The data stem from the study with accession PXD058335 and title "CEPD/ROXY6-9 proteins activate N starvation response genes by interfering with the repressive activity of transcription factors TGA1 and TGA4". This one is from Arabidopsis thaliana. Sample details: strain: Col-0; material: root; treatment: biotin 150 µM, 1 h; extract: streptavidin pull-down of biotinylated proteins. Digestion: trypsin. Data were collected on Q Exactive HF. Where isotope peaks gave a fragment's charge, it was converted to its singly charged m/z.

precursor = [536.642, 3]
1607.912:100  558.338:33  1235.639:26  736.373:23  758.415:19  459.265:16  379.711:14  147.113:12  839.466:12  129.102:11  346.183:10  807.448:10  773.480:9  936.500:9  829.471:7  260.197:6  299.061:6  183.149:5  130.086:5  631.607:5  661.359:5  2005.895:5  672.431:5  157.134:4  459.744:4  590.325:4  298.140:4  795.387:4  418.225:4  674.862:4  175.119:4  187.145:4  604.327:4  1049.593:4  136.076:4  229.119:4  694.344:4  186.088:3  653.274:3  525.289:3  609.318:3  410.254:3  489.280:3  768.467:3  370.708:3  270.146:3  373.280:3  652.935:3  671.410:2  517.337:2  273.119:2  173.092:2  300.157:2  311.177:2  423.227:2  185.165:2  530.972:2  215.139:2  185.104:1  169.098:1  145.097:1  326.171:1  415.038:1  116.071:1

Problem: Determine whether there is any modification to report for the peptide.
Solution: Yes. Modification entry: formylation on the N-terminus.

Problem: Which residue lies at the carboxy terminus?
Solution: Lysine, i.e. K.

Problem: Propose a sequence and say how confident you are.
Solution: [+27.9949]-RPKPGGDVTIGELLK
Confidence in the match: 0.85
Other contenders: something unlisted, probability 0.15

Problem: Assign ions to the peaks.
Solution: 129.102 = y1-H2O; 130.086 = y1-NH3; 147.113 = y1; 185.104 = b1; 187.145 = y3++; 260.197 = y2; 300.157 = internal-IGE; 311.177 = b6++; 373.280 = y3; 410.254 = b3; 418.225 = b8++; 459.744 = b9-H2O++; 525.289 = b10++; 530.972 = precursor-NH3+++; 604.327 = b6-NH3; 609.318 = b12-H2O++; 672.431 = y6; 674.862 = b13++; 736.373 = b7; 773.480 = y7; 936.500 = b9; 1235.639 = b12; 1607.912 = precursor

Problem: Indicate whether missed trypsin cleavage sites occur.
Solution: Missed sites: 0.

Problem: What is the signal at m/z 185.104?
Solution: You are looking at b1 at m/z 185.104, which corresponds to the first residue (R), charge 1+.

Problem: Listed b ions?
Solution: b1, b3, b6, b7, b8, b9, b10, b12 and b13.